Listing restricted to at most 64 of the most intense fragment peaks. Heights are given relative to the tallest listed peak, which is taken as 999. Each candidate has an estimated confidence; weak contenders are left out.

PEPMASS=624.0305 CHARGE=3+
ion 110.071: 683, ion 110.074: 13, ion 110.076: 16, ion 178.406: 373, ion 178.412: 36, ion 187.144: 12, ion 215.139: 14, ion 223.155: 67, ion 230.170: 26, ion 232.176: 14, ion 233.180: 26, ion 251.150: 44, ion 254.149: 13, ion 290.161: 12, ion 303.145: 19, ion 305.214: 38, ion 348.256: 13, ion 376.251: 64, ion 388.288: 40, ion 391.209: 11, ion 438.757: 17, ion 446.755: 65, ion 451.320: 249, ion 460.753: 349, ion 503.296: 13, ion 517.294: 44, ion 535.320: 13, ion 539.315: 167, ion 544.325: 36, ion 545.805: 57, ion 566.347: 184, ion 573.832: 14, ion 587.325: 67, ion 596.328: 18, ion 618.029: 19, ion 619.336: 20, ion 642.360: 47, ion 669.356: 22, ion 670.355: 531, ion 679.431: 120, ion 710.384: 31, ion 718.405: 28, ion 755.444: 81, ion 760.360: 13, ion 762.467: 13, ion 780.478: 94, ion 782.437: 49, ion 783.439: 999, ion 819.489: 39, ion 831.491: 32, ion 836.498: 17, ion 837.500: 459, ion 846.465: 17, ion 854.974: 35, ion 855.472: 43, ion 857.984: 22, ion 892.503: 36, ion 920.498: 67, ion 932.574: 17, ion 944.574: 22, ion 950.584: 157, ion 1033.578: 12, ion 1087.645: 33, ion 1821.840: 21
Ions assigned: 783.439: b4, 110.071: immonium H, 670.355: b3, 837.500: y5, 460.753: b5 2+, 451.320: y1, 566.347: y2, 539.315: b2, 950.584: y6, 679.431: y3, 780.478: y4, 755.444: a4, 920.498: b5, 223.155: internal-LH-CO, 587.325: b8-H2O 2+, 376.251: b1, 545.805: b7 2+, 642.360: a3, 517.294: b6 2+, 251.150: internal-LH, 819.489: y5-H2O, 305.214: whole tag, 544.325: y7 2+, 892.503: a5, 1087.645: y7, 710.384: b10 2+, 618.029: p-H2O 3+, 596.328: b8 2+, 932.574: y6-H2O, 215.139: internal-TL, 535.320: y7-H2O 2+, 762.467: y4-H2O, 348.256: a1, 187.144: internal-TL-CO, 1033.578: b6
Proposed peptide: (+304.21)-AYMLHIGTLDK(+304.21) (prob. 99%)
Modified residues: a TMTpro tag on the N-terminus and a TMTpro tag on K11; Matched intensity: 82%; Backbone bonds with an ion: 10 of 10; Organism: Homo sapiens; Neutral mass: 1869.070 Da

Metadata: Sample source (organism): Homo sapiens. The digest was prepared with trypsin. These are HCD spectra acquired on Orbitrap Fusion Lumos.